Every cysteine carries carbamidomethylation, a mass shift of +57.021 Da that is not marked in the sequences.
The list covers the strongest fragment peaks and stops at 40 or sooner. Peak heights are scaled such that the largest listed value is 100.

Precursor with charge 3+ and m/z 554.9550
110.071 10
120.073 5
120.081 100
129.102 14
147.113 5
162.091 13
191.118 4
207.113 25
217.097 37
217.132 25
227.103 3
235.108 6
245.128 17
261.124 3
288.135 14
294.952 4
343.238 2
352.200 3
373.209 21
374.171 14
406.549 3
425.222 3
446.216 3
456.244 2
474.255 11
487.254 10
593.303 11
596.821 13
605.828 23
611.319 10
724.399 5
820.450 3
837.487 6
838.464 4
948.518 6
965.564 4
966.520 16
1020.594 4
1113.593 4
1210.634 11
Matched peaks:
mz,ion
147.113,y1 +K
373.209,y3 +PE
474.255,y4 +T
611.319,y5 +H
724.399,y6 +L
837.487,y7 +L
966.520,y8 +E
1113.593,y9 +F
1210.634,y10 +P
605.828,y10^2
235.108,b2 +FS
129.102,y1-H2O
456.244,y4-H2O
593.303,y5-H2O
820.450,y7-NH3
948.518,y8-H2O
596.821,y10-H2O^2
217.097,b2-H2O
288.135,b3-H2O
207.113,a2
217.132,int. FP-CO
227.103,int. PE
245.128,int. FP
352.200,int. LHT
374.171,int. PFE
487.254,int. PFEL
110.071,immonium H
120.081,immonium F
ID: FSAFPFELLHTPEK
Assignment confidence: secure, 99%
Alternatives: none close
Molecular formula: C81H115N17O21
Monoisotopic mass: 1661.8453 Da
Error: -1.3 ppm
From protein: Epoxide hydrolase 1 (EPHX1, P07099)
Location: 398-411
Measured neutral mass: 1661.843 Da
Residues the ladder does not order: F1-S2, A3-F4, P12-E13

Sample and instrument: The sample was obtained from Homo sapiens. Fragmentation method: HCD.